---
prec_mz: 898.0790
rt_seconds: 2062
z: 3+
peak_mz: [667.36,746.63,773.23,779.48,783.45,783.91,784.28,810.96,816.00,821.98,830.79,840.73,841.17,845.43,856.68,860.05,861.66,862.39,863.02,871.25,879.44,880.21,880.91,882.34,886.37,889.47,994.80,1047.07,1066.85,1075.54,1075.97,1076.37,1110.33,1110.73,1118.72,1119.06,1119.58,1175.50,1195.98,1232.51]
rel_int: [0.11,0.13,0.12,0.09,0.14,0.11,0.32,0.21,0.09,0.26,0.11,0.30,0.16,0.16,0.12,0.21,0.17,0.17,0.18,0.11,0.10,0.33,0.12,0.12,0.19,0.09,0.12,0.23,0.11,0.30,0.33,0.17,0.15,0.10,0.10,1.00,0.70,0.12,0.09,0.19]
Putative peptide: EVNISGSQNEGEDDSKETNDVVAQK (highly likely, 90%)
Calculated mass: 2691.2107 Da; Intensity explained: 34%; Order not fixed by the main ion series: E1-V2, S7-N9, E10-D13, D14-K16, E17-T18, N19-K25
Ion assignments:
| m/z | ion |
|---|---|
| 667.36 | y12^2 |
| 773.23 | y7 |
| 784.28 | y22^3 |
| 845.43 | b16^2 |
| 882.34 | y16^2 |
| 1047.07 | y19^2 |
| 1075.97 | y20^2 |
| 1119.06 | y21^2 |
| 1175.50 | y22^2 |
| 1232.51 | y23^2 |

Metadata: Taxonomy: Arabidopsis thaliana. The sample: strain: Col-0; material: seedlings; time: 12 days growth; extract: Strep-Tactin affinity purification of TST-AGO1 complexes. Digest: trypsin. Run on Orbitrap Fusion, fragmented with CID. Expect fragment mass errors of up to 0.5 m/z.